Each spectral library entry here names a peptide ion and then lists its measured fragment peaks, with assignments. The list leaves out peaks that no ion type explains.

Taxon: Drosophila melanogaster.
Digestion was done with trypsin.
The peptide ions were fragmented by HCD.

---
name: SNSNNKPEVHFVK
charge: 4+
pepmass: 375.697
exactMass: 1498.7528
mz_array: [102.056,110.072,120.082,129.103,130.087,147.114,174.088,184.073,185.057,202.083,246.182,265.659,315.194,384.204,393.250,428.242,463.232,530.312,610.301,629.380,709.369,758.421,855.476]
intensity_array: [0.06,0.66,0.35,1.00,0.55,0.75,0.12,0.07,0.21,0.29,0.17,0.13,0.11,0.13,0.19,0.24,0.09,0.21,0.12,0.15,0.13,0.11,0.48]
ion: ["imm E","imm H","imm F","y1-H2O","y1-NH3","y1","a2","b2-H2O","b2-NH3","b2","y2","y4++","y5++","int VHF","y3","y7++","int PEVH","y4","int PEVHF","y5","int PEVHFV","y6","y7"]
Confidence in the match: almost certain, 99%

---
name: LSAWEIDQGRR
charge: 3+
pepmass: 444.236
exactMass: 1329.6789
mz_array: [102.056,112.088,159.092,173.129,175.120,183.114,201.124,230.130,244.167,254.151,258.125,258.655,316.130,316.167,345.157,372.711,387.167,437.232,474.199,499.277,516.302,530.272,544.242,565.791,600.300,609.307,614.301,631.328,727.387,744.415,856.433]
intensity_array: [0.06,0.12,0.54,0.52,0.43,0.31,0.32,0.14,1.00,0.08,0.23,0.45,0.16,0.07,0.08,0.19,0.09,0.17,0.12,0.09,0.38,0.35,0.07,0.64,0.06,0.86,0.24,0.08,0.18,0.08,0.22]
ion: ["imm E","imm R-NH3","imm W","a2","y1","b2-H2O","b2","int AW-CO","a3","b3-H2O","int AW","y4++","int WE","y5++","int SAW","y6++","int AWE","y7++","int SAWE","y4-NH3","y4","y8++","int WEID","y9++","y10-H2O++","y10++","y5-NH3","y5","y6-NH3","y6","y7-NH3"]
Confidence in the match: almost certain, 99%

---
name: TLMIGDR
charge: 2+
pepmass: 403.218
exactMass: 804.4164
mz_array: [104.054,112.088,158.093,175.120,187.145,215.140,302.152,330.142,347.168,460.253,591.294,704.380]
intensity_array: [0.08,0.05,0.07,0.37,1.00,0.26,0.04,0.06,0.16,0.28,0.84,0.06]
ion: ["imm M","imm R-NH3","y1-NH3","y1","a2","b2","int MIG","y3-NH3","y3","y4","y5","y6"]
Confidence in the match: almost certain, 99%

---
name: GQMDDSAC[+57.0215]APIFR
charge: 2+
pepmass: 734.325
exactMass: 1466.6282
mz_array: [101.072,104.054,120.081,158.093,169.062,175.120,186.088,247.076,317.129,322.188,362.103,415.129,532.327,603.365,763.396,834.433,921.466,1036.492,1151.522,1282.560]
intensity_array: [0.07,0.10,0.08,0.06,0.40,0.24,1.00,0.06,0.07,0.10,0.07,0.07,0.59,0.35,0.59,0.52,0.59,0.42,0.66,0.48]
ion: ["imm Q","imm M","imm F","a2","b2-NH3","y1","b2","int MD","b3","y2","int MDD","b4-NH3","y4","y5","y6","y7","y8","y9","y10","y11"]
Confidence in the match: almost certain, 99%

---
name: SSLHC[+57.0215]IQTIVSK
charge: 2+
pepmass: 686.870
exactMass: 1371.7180
mz_array: [101.072,110.072,129.103,130.087,147.113,187.108,187.145,215.140,216.135,223.156,234.146,251.151,270.146,298.097,333.214,397.222,425.216,446.297,455.217,464.222,543.295,547.346,585.247,675.406,698.330,788.489,826.390,909.426,927.438,948.523,1022.514,1040.526,1085.584,1139.589]
intensity_array: [0.09,0.84,0.71,0.23,0.55,0.09,0.14,0.09,0.22,0.09,1.00,0.12,0.10,0.12,0.54,0.23,0.36,0.10,0.09,0.09,0.33,0.10,0.25,0.10,0.21,0.21,0.28,0.35,0.36,0.55,0.28,0.24,0.25,0.17]
ion: ["imm Q","imm H","y1-H2O","y1-NH3","y1","int VS","int TI-CO","int TI","y2-H2O","int LH-CO","y2","int LH","b3-H2O","int HC[+57.0215]","y3","a4","b4","y4","b8-H2O++","b8++","y9++","y5","b5","y6","b6","y7","b7","b8-H2O","b8","y8","b9-H2O","b9","y9","b10"]
Confidence in the match: almost certain, 99%